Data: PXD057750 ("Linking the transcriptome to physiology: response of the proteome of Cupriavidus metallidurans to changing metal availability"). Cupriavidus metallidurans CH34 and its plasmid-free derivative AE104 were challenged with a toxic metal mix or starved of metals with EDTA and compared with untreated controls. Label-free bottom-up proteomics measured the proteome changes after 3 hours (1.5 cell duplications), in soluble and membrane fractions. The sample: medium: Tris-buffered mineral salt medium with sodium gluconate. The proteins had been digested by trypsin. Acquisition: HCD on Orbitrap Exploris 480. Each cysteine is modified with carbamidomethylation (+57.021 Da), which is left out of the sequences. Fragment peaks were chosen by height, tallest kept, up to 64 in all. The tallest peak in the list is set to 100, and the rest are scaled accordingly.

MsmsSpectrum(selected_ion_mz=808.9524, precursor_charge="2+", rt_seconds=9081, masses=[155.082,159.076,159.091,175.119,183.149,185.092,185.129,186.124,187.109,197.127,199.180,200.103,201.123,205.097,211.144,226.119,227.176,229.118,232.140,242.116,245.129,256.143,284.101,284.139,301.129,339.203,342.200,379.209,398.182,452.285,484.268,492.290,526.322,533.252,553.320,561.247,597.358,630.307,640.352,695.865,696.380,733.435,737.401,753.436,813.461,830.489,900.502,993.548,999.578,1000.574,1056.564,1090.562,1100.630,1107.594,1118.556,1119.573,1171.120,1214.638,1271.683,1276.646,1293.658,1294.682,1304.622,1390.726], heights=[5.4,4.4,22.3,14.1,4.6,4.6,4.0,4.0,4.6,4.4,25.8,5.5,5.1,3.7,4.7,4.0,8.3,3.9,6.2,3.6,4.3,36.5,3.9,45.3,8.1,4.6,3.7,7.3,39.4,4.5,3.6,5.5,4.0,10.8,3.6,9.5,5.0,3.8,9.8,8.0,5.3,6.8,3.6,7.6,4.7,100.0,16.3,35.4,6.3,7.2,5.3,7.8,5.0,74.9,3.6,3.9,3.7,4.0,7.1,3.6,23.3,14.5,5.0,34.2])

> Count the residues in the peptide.
A total of 13 residues.

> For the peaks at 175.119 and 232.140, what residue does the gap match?
Between the peaks lies a gap of 57.021, matching glycine (G), for which the residue mass is 57.021.

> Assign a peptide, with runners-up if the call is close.
IIPWNYPLQIFGR (firm, 99%)

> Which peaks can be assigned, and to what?
159.091	imm(W)
175.119	y1
183.149	IP-CO internal
199.180	a2
205.097	FG internal
211.144	IP internal
227.176	b2
232.140	y2
256.143	PW-CO internal
284.139	PW internal
301.129	WN internal
339.203	PLQ internal
379.209	y3
398.182	PWN internal
452.285	PLQI internal
492.290	y4
561.247	PWNY internal
695.865	y11^2+
733.435	y6
813.461	y7-NH3
830.489	y7
993.548	y8
1090.562	y9-NH3
1107.594	y9
1276.646	y10-NH3
1390.726	y11

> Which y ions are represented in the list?
y1, y2, y3, y4, y6, y7, y8, y9 and y11.

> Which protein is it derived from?
Gamma-Glu-gamma-aminobutyraldehyde dehydrogenase, NAD(P)H-dependent (puuC, Q1LQL3), residues 145 to 157.